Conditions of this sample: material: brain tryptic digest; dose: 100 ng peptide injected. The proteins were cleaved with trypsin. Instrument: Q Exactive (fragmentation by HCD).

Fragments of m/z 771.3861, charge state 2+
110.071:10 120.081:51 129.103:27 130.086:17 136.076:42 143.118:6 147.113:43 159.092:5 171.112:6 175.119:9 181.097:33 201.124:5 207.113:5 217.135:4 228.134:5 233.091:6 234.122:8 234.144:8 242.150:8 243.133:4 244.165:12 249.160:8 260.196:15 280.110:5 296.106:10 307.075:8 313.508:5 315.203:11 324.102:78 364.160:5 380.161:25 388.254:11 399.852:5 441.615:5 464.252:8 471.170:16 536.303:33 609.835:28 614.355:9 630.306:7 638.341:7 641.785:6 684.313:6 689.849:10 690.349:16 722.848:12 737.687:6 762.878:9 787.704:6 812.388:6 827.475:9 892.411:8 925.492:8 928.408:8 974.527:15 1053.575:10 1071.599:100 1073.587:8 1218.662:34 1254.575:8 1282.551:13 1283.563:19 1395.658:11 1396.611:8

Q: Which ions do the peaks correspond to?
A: 1071.599 = y10, 324.102 = b2, 120.081 = imm F, 147.113 = y1, 136.076 = imm Y, 1218.662 = y11, 536.303 = y10^2, 609.835 = y11^2, 129.103 = y1-H2O, 1283.563 = b11 13C, 130.086 = y1-NH3, 471.170 = b3, 690.349 = y12^2 13C, 260.196 = y2, 974.527 = y9, 1282.551 = b11, 388.254 = y4, 1395.658 = b12, 296.106 = a2, 1053.575 = y10-H2O, 689.849 = y12^2, 827.475 = y8, 614.355 = y6, 762.878 = parent-NH3^2, 1254.575 = a11, 242.150 = GAL internal, 928.408 = b7, 641.785 = b11^2

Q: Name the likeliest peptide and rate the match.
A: YC(cam)FPFGRPEGALK
Conf.: secure
Competing matches: none in contention

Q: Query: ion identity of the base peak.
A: m/z 1071.599 is due to y10, that is, the last 10 residues (PFGRPEGALK), charge 1+.

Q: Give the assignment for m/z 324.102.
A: m/z 324.102: b2, the first 2 residues (YC), charge 1+.

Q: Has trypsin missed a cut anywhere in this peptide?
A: No, none.